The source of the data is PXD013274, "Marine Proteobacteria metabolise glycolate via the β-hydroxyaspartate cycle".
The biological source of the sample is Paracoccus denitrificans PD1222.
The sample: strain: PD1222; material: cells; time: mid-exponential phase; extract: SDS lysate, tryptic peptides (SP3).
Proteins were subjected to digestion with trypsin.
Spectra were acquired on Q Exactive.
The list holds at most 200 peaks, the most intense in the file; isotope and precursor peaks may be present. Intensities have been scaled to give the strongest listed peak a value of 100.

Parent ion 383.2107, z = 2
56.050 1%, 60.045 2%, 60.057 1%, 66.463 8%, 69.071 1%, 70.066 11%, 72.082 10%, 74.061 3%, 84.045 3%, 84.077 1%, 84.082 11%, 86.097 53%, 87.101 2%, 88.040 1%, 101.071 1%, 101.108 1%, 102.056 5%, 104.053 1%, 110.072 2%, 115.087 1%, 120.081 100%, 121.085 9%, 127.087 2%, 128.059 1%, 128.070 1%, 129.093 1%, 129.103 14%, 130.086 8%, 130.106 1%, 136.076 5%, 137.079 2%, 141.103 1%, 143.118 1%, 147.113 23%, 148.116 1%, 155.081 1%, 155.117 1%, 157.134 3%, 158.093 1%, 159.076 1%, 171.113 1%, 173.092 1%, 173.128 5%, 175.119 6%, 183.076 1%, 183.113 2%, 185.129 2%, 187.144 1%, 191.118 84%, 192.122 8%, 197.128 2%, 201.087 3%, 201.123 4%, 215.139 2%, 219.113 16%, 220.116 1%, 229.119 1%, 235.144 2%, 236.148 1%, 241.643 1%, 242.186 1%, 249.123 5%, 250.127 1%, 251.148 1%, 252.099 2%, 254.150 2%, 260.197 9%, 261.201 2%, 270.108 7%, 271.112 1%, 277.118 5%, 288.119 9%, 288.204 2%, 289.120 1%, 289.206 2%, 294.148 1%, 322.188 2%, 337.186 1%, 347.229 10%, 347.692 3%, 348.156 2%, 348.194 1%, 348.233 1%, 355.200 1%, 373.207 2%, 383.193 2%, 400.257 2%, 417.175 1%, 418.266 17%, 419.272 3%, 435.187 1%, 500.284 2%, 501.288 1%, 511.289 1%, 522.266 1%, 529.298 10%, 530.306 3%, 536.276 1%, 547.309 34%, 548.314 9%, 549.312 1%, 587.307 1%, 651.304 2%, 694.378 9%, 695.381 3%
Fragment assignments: 147.113 y1; 260.197 y2; 347.229 y3; 418.266 y4; 547.309 y5; 694.378 y6; 347.692 y6^2; 219.113 b2; 348.156 b3; 129.103 y1-H2O; 130.086 y1-NH3; 242.186 y2-H2O; 400.257 y4-H2O; 201.123 y4-NH3^2; 529.298 y5-H2O; 191.118 a2; 159.076 int. AS; 173.092 int. EA-CO; 183.076 int. EA-H2O; 201.087 int. EA; 249.123 int. FE-CO; 270.108 int. EAS-H2O; 277.118 int. FE; 288.119 int. EAS; 435.187 int. FEAS; 60.045 S immonium; 84.045 E-H2O immonium; 84.082 K-NH3 immonium; 86.097 L/I immonium; 101.108 K immonium; 102.056 E immonium; 120.081 F immonium; 87.101 L/I immonium iso1; 121.085 F immonium iso1; 130.106 y1-H2O iso1; 148.116 y1 iso1; 192.122 a2 iso1; 220.116 b2 iso1; 250.127 int. FE-CO iso1; 261.201 y2 iso1; 271.112 int. EAS-H2O iso1; 289.120 int. EAS iso1; 348.194 y6^2 iso1; 419.272 y4 iso1; 530.306 y5-H2O iso1; 548.314 y5 iso1; 695.381 y6 iso1
Leading candidate: AFEASLK
Match confidence: 0.99
Could also be: none close
Error: -0.0 ppm | Organism: Paracoccus denitrificans | Measured neutral mass: 764.407 Da | Stretches of unproven order: none